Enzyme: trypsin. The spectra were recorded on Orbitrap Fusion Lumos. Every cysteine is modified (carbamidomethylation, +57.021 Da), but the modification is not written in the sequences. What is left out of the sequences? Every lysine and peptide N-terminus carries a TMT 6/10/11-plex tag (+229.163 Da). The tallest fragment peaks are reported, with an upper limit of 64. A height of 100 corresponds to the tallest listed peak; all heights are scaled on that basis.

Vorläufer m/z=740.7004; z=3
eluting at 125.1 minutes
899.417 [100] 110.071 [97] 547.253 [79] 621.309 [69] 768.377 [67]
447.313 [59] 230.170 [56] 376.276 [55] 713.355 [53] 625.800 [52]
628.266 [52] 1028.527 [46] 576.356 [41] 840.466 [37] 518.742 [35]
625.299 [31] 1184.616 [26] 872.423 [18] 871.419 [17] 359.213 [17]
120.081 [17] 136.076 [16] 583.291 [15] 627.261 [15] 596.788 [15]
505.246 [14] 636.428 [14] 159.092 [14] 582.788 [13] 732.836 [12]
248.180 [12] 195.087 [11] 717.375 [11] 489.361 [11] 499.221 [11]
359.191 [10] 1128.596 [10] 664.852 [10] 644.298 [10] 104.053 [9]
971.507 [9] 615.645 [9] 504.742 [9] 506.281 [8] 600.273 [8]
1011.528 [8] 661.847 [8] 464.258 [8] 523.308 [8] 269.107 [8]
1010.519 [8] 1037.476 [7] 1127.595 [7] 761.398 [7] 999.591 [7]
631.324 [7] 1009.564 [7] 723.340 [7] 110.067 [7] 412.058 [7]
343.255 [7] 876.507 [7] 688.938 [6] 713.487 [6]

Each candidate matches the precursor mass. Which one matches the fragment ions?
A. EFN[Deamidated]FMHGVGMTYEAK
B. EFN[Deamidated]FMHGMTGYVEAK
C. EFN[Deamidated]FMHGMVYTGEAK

A - EFN[Deamidated]FMHGVGMTYEAK.

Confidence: high
Annotation: 376.276: y(1) | 447.313: y(2) | 576.356: y(3) | 840.466: y(5) | 971.507: y(6) | 1028.527: y(7) | 1127.595: y(8) | 1184.616: y(9) | 359.213: b(1) | 506.281: b(2) | 621.309: b(3) | 768.377: b(4) | 899.417: b(5) | 518.742: b(6)(2+) | 547.253: b(7)(2+) | 596.788: b(8)(2+) | 625.299: b(9)(2+) | 1010.519: y(7)-H2O | 871.419: a(5) | 195.087: int. HG | 269.107: int. MH | 104.053: immonium M | 110.071: immonium H | 120.081: immonium F | 136.076: immonium Y | 230.170: cleaved tag | 872.423: a(5) iso1 | 1011.528: y(7)-H2O iso1 | 1128.596: y(8) iso1